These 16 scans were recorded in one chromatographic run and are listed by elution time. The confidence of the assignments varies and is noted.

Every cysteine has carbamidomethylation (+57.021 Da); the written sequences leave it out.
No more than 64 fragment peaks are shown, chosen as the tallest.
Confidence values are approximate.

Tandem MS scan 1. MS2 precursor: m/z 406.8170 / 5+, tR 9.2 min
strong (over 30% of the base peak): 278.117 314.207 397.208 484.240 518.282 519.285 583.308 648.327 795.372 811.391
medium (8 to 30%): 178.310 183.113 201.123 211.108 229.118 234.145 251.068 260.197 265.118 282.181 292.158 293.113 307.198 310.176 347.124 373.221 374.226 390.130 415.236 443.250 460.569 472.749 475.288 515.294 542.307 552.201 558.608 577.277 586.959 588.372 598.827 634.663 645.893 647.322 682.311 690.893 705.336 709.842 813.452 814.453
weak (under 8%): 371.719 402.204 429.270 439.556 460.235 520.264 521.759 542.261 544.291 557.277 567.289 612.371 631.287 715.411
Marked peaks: 715.411 [z6], 544.291 [z9 2+ +KED], 709.842 [z12 2+ +ESD], 586.959 [z15 3+ +RPS], 307.198 [c5 2+], 371.719 [c6 2+ +E], 415.236 [c7 2+ +S], 472.749 [c8 2+ +D], 439.556 [c11 3+ +KED], 520.264 [c13 3+ +EL], 558.608 [c14 3+ +D]
Likeliest peptide: VRRPSESDKEDELDKVK
Confidence in the match: probable
Also possible: n/a

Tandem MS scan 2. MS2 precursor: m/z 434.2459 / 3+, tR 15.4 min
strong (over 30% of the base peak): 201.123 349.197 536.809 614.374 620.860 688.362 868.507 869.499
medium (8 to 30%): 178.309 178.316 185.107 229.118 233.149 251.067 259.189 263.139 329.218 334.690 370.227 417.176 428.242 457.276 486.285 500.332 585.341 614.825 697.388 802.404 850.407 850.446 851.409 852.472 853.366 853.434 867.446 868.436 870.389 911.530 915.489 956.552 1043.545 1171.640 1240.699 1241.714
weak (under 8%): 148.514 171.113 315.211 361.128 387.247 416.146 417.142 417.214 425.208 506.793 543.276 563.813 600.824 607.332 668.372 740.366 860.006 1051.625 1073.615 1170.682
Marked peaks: 486.285 [y8 2+], 536.809 [y9 2+ +T], 259.189 [z2 +KK], 387.247 [z3 +Q], 500.332 [z4 +L], 614.374 [z5 +N], 585.341 [z10 2+], 229.118 [b2 +DL], 543.276 [b5 +TNV], 688.362 [c6], 802.404 [c7 +N], 915.489 [c8 +L], 1043.545 [c9 +Q], 1171.640 [c10 +K], 956.552 [z8+H], 1170.682 [z10+H], 201.123 [a2], 428.242 [precursor-H2O 3+]
Likeliest peptide: DLTNVQNLQKK
Confidence in the match: confident
Also possible: n/a

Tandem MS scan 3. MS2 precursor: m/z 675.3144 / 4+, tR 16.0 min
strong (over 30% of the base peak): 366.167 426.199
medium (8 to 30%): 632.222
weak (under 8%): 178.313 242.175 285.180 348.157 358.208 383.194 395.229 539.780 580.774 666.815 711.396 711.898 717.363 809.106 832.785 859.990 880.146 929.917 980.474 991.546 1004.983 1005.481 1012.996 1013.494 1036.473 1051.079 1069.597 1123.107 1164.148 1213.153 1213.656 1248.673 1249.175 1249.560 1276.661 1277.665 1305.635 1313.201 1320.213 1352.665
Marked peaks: 1249.560 [y25 2+], 929.917 [c18 2+], 1036.473 [c21 2+ +AAA]
Likeliest peptide: AEGAATEEEGTPKESEPQAAAEPAEAK
Confidence in the match: possible
Also possible: n/a

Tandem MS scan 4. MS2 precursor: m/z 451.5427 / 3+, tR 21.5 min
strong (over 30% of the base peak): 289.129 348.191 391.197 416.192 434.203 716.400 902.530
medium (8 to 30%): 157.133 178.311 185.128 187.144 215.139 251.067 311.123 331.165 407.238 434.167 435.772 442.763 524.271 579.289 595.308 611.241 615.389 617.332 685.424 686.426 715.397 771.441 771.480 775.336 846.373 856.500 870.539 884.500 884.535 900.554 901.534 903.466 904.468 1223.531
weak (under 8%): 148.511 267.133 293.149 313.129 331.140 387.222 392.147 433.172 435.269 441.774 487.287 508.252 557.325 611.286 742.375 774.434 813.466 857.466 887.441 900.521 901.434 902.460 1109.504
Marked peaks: 524.271 [y4], 595.308 [y5 +A], 742.375 [y6 +F], 508.252 [z4], 579.289 [z5 +A], 611.286 [z11 2+], 611.241 [b6], 775.336 [c7], 846.373 [c8 +A], 1223.531 [c11 +VYD]
Likeliest peptide: DHGETAFAVYDK
Confidence in the match: probable
Also possible: n/a

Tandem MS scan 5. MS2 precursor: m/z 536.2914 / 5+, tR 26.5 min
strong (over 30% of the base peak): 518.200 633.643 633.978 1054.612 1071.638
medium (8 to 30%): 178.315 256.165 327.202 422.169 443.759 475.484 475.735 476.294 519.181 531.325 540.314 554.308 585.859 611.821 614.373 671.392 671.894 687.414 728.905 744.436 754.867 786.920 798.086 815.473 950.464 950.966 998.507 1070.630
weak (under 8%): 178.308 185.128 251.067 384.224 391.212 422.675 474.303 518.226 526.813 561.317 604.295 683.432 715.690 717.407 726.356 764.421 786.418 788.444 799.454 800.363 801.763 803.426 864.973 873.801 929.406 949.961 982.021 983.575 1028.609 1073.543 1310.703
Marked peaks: 683.432 [z6], 585.859 [z10 2+], 614.373 [z11 2+ +G], 671.392 [z12 2+ +N], 728.905 [z13 2+ +D], 786.418 [z14 2+ +D], 391.212 [c3 +KMN], 561.317 [c5 +LG], 717.407 [c7 +VG], 788.444 [c8 +A], 554.308 [c10 2+ +YR], 611.821 [c11 2+ +D], 726.356 [c13 2+ +DN], 754.867 [c14 2+ +G], 998.507 [c18 2+], 798.086 [c22 3+], 474.303 [z4+H], 671.894 [z12 2+ 13C], 786.920 [z14 2+ 13C]
Likeliest peptide: KMNLGVGAYRDDNGKPYVLPSVRK
Confidence in the match: probable
Also possible: n/a

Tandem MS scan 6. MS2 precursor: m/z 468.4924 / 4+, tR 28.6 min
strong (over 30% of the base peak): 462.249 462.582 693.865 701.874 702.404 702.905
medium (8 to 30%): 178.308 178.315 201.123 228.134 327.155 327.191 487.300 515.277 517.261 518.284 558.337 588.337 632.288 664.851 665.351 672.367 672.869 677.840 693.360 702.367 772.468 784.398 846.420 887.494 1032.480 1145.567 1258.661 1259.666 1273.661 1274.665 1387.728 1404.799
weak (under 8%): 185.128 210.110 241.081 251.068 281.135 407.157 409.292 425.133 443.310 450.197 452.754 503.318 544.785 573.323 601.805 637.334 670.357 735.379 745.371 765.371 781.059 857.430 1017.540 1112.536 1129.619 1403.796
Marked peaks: 452.754 [y8 2+], 518.284 [z4], 544.785 [z10 2+], 601.805 [z11 2+ +N], 228.134 [b2 +IN], 670.357 [c5], 784.398 [c6 +N], 1112.536 [c10], 677.840 [c12 2+ +NK], 857.430 [c15 2+ +YVP]
Likeliest peptide: INVYYNEAAGNKYVPR
Confidence in the match: probable
Also possible: n/a

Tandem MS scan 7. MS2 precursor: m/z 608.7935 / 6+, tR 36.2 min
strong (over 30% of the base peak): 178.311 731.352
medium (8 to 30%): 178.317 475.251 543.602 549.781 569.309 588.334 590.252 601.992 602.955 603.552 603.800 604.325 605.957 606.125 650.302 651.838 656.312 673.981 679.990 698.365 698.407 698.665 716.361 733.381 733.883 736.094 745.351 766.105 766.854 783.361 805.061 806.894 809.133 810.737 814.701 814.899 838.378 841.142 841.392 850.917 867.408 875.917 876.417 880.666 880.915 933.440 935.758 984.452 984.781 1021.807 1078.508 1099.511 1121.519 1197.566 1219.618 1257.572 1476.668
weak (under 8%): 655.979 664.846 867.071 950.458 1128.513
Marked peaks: 814.899 [y15 2+], 543.602 [y15 3+], 745.351 [y21 3+], 867.071 [y24 3+ +VHE], 1197.566 [y33 3+], 698.407 [z6], 604.325 [z11 2+], 698.365 [z13 2+ +TS], 806.894 [z15 2+ +GC], 867.408 [b16 2+], 650.302 [b18 3+ +NT], 673.981 [b19 3+ +A], 475.251 [c5], 588.334 [c6 +L], 651.838 [c12 2+], 716.361 [c13 2+ +E], 875.917 [c16 2+ +FGD], 655.979 [c18 3+ +NT], 698.665 [c20 3+ +AG], 814.701 [c23 3+ +CTS], 838.378 [c24 3+ +A], 984.452 [c28 3+], 1121.519 [c32 3+], 605.957 [precursor-NH3 6+], 606.125 [precursor-NH3 6+ 13C], 656.312 [c18 3+ 13C], 876.417 [c16 2+ 13C], 984.781 [c28 3+ 13C]
Likeliest peptide: GLTEGLHGFHVHEFGDNTAGCTSAGPHFNPLSRK
Confidence in the match: probable
Also possible: n/a

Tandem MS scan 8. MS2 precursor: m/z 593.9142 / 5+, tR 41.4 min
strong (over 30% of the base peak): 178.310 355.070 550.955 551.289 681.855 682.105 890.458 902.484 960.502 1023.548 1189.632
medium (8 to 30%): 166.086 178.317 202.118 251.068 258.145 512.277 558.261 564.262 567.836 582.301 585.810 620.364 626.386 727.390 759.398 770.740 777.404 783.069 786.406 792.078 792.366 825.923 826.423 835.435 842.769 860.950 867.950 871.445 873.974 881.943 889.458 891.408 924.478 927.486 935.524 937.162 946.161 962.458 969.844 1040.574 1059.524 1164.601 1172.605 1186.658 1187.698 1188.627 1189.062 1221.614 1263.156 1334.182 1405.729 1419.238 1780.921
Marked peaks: 620.364 [z5], 582.301 [z10 2+], 759.398 [c9], 1221.614 [c13], 1405.729 [c15 +AL], 902.484 [c18 2+ +ELR], 783.069 [c23 3+], 889.458 [c25 3+ +RY], 946.161 [c27 3+ +LG], 1164.601 [z10+H]
Likeliest peptide: AAVPSGASTGIYEALELRDGDKQRYLGK
Confidence in the match: probable
Also possible: n/a

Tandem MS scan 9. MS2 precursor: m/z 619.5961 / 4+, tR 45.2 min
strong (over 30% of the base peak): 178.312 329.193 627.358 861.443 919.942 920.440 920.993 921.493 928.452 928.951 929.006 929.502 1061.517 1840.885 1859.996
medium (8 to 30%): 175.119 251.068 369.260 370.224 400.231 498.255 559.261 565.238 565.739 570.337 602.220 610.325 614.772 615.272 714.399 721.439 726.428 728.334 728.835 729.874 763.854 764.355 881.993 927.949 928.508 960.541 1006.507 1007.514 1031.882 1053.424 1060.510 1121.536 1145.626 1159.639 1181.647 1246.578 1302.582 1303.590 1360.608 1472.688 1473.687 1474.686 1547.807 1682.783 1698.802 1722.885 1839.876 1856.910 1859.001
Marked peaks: 175.119 [y1 +R], 721.439 [y12 2+], 1181.647 [y21 2+], 881.993 [z15 2+], 714.399 [c7], 960.541 [c18 2+], 1159.639 [c21 2+ +ERL], 627.358 [y5-NH3]
Likeliest peptide: IGGAQNRSYSKLLCGLLAERLR
Confidence in the match: possible
Also possible: n/a

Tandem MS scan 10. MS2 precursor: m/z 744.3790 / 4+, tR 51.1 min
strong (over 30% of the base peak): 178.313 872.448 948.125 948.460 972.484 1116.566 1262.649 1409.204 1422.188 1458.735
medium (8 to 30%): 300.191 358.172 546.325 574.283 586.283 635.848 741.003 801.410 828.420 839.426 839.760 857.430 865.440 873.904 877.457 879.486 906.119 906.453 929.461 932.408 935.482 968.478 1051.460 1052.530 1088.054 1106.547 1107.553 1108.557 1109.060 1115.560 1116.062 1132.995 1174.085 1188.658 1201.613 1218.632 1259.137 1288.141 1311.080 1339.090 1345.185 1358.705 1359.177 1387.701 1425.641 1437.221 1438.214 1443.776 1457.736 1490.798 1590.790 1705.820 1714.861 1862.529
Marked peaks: 865.440 [y15 2+], 635.848 [z11 2+], 857.430 [z15 2+], 935.482 [z16 2+ +R], 1052.530 [z18 2+ +AY], 1088.054 [z19 2+ +A], 1201.613 [z21 2+ +NL], 839.426 [z22 3+ +N], 906.119 [z24 3+ +AE], 574.283 [c5], 801.410 [c7 +NL], 872.448 [c8 +A], 1106.547 [c10 +AY], 1262.649 [c11 +R], 1590.790 [c14 +QEA], 1705.820 [c15 +D], 1174.085 [c21 2+], 1288.141 [c23 2+ +LD], 1409.204 [c25 2+ +LE], 1422.188 [y25-H2O 2+], 1714.861 [z15+H], 839.760 [z22 3+ 13C], 906.453 [z24 3+ 13C], 1107.553 [c10 13C], 1108.557 [c10 13C2]
Likeliest peptide: LEAENNLAAYRQEADEATLARLDLER
Confidence in the match: probable
Also possible: n/a

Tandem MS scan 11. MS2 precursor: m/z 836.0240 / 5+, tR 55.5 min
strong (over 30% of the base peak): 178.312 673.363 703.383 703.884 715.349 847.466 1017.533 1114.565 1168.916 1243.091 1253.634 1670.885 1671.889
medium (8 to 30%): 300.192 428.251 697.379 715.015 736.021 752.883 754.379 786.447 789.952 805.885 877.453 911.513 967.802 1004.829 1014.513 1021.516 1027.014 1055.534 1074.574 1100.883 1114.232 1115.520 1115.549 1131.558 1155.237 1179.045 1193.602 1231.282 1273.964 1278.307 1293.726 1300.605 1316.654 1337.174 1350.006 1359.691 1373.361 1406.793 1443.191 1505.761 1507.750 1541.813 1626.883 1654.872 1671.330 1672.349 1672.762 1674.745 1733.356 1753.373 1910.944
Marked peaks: 715.015 [y17 3+], 877.453 [z7], 1014.513 [z8 +H], 752.883 [z12 2+], 1004.829 [z25 3+], 1168.916 [z29 3+], 1278.307 [z32 3+ +QSL], 1017.533 [b18 2+], 673.363 [c6], 786.447 [c7 +L], 1293.726 [c11], 789.952 [c14 2+ +LAT], 847.466 [c15 2+ +D], 911.513 [c16 2+ +K], 1074.574 [c19 2+ +NDP], 1337.174 [c23 2+], 1021.516 [c26 3+ +FIE], 1100.883 [c28 3+ +TH], 1155.237 [c29 3+ +Y], 1273.964 [c32 3+ +LNE], 1316.654 [c33 3+ +Q], 1505.761 [z12+H], 715.349 [y17 3+ 13C]
Likeliest peptide: NVNQSLLELHKLATDKNDPHLCDFIETHYLNEQVK
Confidence in the match: confident
Also possible: n/a

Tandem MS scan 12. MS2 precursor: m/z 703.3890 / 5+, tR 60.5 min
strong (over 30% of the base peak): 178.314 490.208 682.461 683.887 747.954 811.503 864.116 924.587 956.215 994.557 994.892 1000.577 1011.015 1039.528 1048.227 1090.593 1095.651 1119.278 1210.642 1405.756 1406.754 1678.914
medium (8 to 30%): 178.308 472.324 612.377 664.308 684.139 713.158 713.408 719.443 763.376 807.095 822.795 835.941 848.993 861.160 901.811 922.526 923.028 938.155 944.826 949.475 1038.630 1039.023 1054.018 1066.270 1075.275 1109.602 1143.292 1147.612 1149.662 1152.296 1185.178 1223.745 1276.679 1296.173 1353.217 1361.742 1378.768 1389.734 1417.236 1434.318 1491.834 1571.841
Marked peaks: 664.308 [y5], 763.376 [y6 +V], 949.475 [y8 +SV], 835.941 [z15 2+], 1039.023 [z19 2+], 807.095 [z22 3+ +KLT], 864.116 [z24 3+ +NG], 901.811 [z25 3+ +L], 944.826 [z26 3+ +E], 1090.593 [z30 3+], 1109.602 [z31 3+ +G], 472.324 [c5], 682.461 [c7 +IP], 811.503 [c8 +E], 924.587 [c9 +L], 1038.630 [c10 +N], 1095.651 [c11 +G], 1223.745 [c12 +K], 612.377 [c12 2+], 719.443 [c14 2+ +LT], 747.954 [c15 2+ +G], 848.993 [c17 2+ +MA], 922.526 [c18 2+ +F], 1000.577 [c19 2+ +R], 861.160 [c25 3+], 956.215 [c28 3+ +SVV], 994.557 [c29 3+ +D], 1119.278 [c32 3+ +LTC], 923.028 [c18 2+ 13C], 994.892 [c29 3+ 13C], 1039.528 [z19 2+ 13C]
Likeliest peptide: AVGKVIPELNGKLTGMAFRVPTANVSVVDLTCR
Confidence in the match: confident
Also possible: n/a

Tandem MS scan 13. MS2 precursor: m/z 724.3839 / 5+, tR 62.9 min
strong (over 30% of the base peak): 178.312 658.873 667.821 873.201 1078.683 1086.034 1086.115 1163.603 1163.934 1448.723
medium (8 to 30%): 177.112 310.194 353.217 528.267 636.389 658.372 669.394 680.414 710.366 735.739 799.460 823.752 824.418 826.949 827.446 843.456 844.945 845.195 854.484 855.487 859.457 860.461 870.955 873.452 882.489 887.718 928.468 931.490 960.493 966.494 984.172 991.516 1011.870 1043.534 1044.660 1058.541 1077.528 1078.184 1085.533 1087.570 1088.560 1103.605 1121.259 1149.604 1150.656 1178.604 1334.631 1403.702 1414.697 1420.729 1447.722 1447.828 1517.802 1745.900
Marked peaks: 843.456 [y7], 960.493 [y25 3+], 1150.656 [z10], 882.489 [z15 2+], 735.739 [z19 3+], 859.457 [z22 3+ +YAH], 984.172 [z26 3+], 669.394 [c6], 1043.534 [c10], 1414.697 [c13 +YAH], 870.955 [c16 2+ +RGL], 928.468 [c17 2+ +D], 823.752 [c22 3+], 931.490 [c25 3+ +LPI], 1011.870 [c27 3+ +LQ], 1163.603 [c31 3+], 1163.934 [c31 3+ 13C]
Likeliest peptide: LEPQIASASEYAHRGLDKLEENLPILQQPTEK
Confidence in the match: probable
Also possible: n/a

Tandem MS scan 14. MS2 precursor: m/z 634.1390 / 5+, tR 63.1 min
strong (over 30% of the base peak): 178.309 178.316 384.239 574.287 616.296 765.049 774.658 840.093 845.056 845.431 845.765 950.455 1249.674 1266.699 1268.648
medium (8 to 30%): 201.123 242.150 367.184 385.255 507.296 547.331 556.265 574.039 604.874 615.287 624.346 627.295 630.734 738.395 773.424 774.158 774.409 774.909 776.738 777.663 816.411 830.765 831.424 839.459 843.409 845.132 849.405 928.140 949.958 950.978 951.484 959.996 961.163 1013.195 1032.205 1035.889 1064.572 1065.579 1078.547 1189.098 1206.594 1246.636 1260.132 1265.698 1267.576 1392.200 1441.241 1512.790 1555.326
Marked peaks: 738.395 [y18 3+], 776.738 [y19 3+ +D], 507.296 [z8 2+], 839.459 [b7], 1206.594 [c20 2+], 928.140 [c23 3+ +LKE], 1441.241 [c24 2+ +V], 961.163 [c24 3+], 1013.195 [c25 3+ +R], 385.255 [y3-NH3], 630.734 [precursor-NH3 5+]
Likeliest peptide: QQVQELLDELDEQKAQLEEQLKEVRK
Confidence in the match: probable
Also possible: n/a

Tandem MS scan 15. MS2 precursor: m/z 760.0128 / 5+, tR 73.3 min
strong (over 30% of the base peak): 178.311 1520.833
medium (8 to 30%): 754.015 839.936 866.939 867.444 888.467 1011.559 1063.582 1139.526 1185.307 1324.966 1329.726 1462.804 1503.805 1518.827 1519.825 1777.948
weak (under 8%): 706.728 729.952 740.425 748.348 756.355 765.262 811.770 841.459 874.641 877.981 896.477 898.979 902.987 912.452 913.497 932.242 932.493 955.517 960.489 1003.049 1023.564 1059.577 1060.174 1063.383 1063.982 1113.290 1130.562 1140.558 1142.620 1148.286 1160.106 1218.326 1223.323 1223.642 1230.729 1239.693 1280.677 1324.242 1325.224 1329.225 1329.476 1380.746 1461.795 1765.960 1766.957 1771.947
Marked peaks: 839.936 [y17 2+], 896.477 [y18 2+ +L], 1185.307 [y34 3+], 888.467 [z18 2+], 1223.642 [z25 2+], 1462.804 [b13], 1003.049 [b18 2+], 1059.577 [b19 2+ +L], 706.728 [b19 3+], 740.425 [c13 2+], 1011.559 [c18 2+], 1503.805 [y30-H2O 2+]
Likeliest peptide: ELPLYRHIAQLAGNSDLILPVPAFNVINGGSHAGNK
Confidence in the match: possible
Also possible: n/a

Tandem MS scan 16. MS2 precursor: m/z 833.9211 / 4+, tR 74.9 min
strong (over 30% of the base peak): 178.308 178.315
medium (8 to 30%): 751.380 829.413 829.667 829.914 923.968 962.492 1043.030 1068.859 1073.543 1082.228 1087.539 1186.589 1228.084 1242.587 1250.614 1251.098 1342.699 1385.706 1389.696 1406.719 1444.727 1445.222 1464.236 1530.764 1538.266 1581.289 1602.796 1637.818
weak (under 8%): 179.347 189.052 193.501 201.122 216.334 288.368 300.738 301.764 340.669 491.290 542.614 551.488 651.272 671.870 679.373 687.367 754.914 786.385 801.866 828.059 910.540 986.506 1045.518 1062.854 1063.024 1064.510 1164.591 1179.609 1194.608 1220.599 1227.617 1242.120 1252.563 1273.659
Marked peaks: 679.373 [y11 2+], 1194.608 [y21 2+], 1538.266 [y27 2+], 1602.796 [y28 2+ +E], 1068.859 [y28 3+], 651.272 [z5], 986.506 [z17 2+], 1186.589 [z21 2+], 1251.098 [z22 2+ +E], 1062.854 [b28 3+], 962.492 [c8], 1273.659 [c23 2+], 1406.719 [c25 2+ +HE], 1464.236 [c26 2+ +D], 1043.030 [y18-H2O 2+], 1250.614 [y22-NH3 2+], 1389.696 [b25-NH3 2+], 829.413 [precursor-H2O 4+], 829.667 [precursor-NH3 4+], 829.914 [precursor-NH3 4+ 13C]
Likeliest peptide: QEAFLLNEDLGDSLDSVEALLKKHEDFEK
Confidence in the match: probable
Also possible: n/a

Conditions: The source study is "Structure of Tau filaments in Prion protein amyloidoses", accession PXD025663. The sample was prepared from Homo sapiens. Sarkosyl-insoluble Tau from frontal cortex grey matter; urea denaturation, TCEP/chloroacetamide, trypsin/Lys-C digestion, Sep-Pak cleanup; 90 min nanoLC on 25 cm EasySpray C18, Orbitrap Fusion Lumos DDA with CID or EThcD/HCD decision tree. Experimental condition: material: frontal cortex; clinical group: Alzheimer disease; extract: sarkosyl-insoluble Tau fraction. Cleaved with trypsin. The measurements used Orbitrap Fusion Lumos as the mass spectrometer and EThcD for fragmentation.